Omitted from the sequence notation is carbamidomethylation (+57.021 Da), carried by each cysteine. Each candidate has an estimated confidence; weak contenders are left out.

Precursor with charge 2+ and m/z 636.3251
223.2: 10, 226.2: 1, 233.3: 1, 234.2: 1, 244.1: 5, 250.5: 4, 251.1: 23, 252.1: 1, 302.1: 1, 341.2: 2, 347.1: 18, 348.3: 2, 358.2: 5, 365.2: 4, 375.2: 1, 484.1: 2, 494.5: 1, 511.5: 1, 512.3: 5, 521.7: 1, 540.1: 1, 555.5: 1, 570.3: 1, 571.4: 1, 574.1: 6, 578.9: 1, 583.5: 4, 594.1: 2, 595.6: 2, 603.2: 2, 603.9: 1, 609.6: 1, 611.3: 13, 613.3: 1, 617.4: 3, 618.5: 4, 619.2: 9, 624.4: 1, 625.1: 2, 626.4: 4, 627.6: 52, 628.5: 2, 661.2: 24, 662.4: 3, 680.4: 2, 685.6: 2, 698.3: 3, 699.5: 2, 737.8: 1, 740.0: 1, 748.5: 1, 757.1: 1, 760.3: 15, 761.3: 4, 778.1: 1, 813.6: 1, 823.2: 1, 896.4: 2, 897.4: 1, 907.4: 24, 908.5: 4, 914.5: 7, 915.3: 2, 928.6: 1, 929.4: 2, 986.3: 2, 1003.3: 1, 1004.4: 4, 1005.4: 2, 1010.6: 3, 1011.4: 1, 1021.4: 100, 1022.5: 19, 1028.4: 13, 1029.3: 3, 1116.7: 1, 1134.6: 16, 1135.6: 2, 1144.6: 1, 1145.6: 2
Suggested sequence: HLNFVSSENPK, 0.99
Modifications: none; Chemical formula: C56H86N16O18; Calculated monoisotopic mass: 1270.6306 Da; Bonds covered: 8 of 10; From protein: Prophage P2a protein 7 extracellular protein with lipoprotein anchor (lp_2450, F9UQY9); Position in protein: 70-80; Species: Lactiplantibacillus plantarum; Precursor neutral mass: 1270.636 Da; Order not shown by the fragments: S7-E8, P10-K11
Ions assigned: 223.2 [a2] | 244.1 [y2] | 251.1 [b2] | 341.2 [y3-NH3] | 347.1 [b3-H2O] | 358.2 [y3] | 365.2 [b3] | 484.1 [a4] | 512.3 [b4] | 594.1 [b5-NH3] | 611.3 [b5] | 627.6 [precursor-H2O(2+)] | 661.2 [y6] | 662.4 [y6 13C] | 680.4 [b6-H2O] | 698.3 [b6] | 699.5 [b6 13C] | 760.3 [y7] | 761.3 [y7 13C] | 896.4 [b8-H2O] | 907.4 [y8] | 908.5 [y8 13C] | 914.5 [b8] | 915.3 [b8 13C] | 1004.4 [y9-NH3] | 1005.4 [y9-NH3 13C] | 1010.6 [b9-H2O] | 1021.4 [y9] | 1022.5 [y9 13C] | 1028.4 [b9] | 1029.3 [b9 13C] | 1134.6 [y10] | 1135.6 [y10 13C]

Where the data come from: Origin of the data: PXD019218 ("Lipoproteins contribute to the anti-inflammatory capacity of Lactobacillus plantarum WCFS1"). Taxonomy: Lactiplantibacillus plantarum WCFS1. Culture supernatant proteins TCA-precipitated, SDS-PAGE, five gel slices per sample, in-gel trypsin digestion, C18 cleanup, nanoLC (EASY-nLC) on LTQ Orbitrap XL, label-free quantitation. Experimental condition: strain: WCFS1; material: culture supernatant proteins; medium: chemically defined medium; extract: TCA precipitation, SDS-PAGE gel slices; genotype: lgt deletion mutant; fraction: gel slice 5. Proteins were subjected to digestion with trypsin. Peptides were fragmented with CID. Expect fragment mass errors of up to 0.5 m/z.